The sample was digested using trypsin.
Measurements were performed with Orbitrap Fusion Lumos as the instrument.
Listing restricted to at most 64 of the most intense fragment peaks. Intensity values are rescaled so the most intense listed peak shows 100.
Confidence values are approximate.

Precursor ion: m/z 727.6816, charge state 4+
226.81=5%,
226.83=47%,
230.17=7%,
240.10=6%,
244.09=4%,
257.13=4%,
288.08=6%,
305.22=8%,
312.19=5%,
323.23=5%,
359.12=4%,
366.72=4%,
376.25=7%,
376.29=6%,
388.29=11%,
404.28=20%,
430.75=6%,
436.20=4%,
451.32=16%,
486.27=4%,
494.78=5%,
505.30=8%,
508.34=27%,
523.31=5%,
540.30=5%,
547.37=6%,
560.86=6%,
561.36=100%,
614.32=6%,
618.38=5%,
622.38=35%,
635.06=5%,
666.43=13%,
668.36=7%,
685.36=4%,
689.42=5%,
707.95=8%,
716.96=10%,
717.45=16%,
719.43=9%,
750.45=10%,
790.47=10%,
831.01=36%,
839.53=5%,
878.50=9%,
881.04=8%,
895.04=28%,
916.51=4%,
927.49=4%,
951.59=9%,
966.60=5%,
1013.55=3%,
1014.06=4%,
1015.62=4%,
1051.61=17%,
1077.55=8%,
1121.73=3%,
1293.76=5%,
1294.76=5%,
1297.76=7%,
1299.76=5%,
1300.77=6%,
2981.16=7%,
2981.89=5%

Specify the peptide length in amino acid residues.
18 amino acid residues.

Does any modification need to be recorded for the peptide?
Yes, this peptide has a TMTpro tag on the N-terminus, a TMTpro tag on K5 and a TMTpro tag on K18.

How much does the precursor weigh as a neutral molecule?
Applying (m/z − 1.00728) × 4 yields 2906.697 Da.

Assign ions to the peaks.
451.32: y1 +K[TMTpro]; 508.34: y2 +G; 622.38: y3 +N; 750.45: y4 +Q; 878.50: y5 +Q; 376.25: b1 +[TMTpro]-A; 505.30: b2 +E; 618.38: b3 +L; 689.42: b4 +A; 1121.73: b5 +K[TMTpro]; 561.36: b5^2; 666.43: b7^2 +PL; 716.96: b8^2 +T; 831.01: b10^2 +LD; 895.04: b11^2 +Q; 951.59: b12^2 +L; 1015.62: b13^2 +Q; 707.95: b8-H2O^2; 244.09: int. DQ; 257.13: int. QQ; 312.19: int. PLT; 540.30: int. PLTLD; 668.36: int. PLTLDQ; 305.22: whole tag; 717.45: b8^2+i

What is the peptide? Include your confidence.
{"[TMTpro]-AELAK[TMTpro]PLTLDQLQQQNGK[TMTpro]": "high"}